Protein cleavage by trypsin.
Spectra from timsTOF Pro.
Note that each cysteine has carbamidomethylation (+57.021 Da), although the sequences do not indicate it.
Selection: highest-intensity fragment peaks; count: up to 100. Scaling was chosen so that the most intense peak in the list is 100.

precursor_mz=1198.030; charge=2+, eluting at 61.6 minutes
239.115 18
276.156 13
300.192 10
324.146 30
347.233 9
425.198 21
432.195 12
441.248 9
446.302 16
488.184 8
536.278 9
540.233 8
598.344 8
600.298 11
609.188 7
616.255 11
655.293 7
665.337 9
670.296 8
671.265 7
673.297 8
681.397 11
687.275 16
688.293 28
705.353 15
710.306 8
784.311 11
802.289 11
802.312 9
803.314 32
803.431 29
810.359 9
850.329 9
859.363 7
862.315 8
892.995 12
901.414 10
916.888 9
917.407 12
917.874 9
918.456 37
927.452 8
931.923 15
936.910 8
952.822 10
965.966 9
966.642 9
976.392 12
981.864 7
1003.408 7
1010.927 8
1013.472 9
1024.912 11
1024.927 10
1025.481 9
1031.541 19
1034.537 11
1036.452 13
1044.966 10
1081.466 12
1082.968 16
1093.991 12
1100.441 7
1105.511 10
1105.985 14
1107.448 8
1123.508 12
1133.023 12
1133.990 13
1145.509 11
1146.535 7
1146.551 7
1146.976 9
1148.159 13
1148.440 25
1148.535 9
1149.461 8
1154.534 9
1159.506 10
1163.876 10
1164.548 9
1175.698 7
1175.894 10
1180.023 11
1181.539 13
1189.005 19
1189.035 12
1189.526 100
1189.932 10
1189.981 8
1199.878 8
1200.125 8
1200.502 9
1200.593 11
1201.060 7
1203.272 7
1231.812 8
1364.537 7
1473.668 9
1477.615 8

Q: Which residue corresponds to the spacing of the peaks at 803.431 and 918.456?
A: A residue mass of 115.027, that of aspartate (D), matches the observed gap of 115.025.

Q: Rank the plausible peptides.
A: WHTFDDSCVTDIDENNVISK
Chance of being right: 0.99

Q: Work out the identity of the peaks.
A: 1189.526 is precursor-NH3 2+ | 918.456 is y8 | 324.146 is b2 | 803.431 is y7 | 1148.440 is b9 | 425.198 is b3 | 1031.541 is y9 | 687.275 is b5 | 446.302 is y4 | 1036.452 is y18 2+ | 1189.035 is precursor-H2O 2+ | 1081.466 is b18 2+ | 1024.912 is b17 2+ | 784.311 is b6-H2O | 616.255 is b10-H2O 2+ | 300.192 is int VIS | 901.414 is y8-NH3 | 665.337 is y12-NH3 2+ | 347.233 is y3 | 802.312 is b6 | 441.248 is int NNVI | 1477.615 is b12 | 1364.537 is b11 | 1146.551 is y10

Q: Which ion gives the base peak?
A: Peak m/z 1189.526 -> precursor-NH3 2+: the whole peptide after loss of ammonia.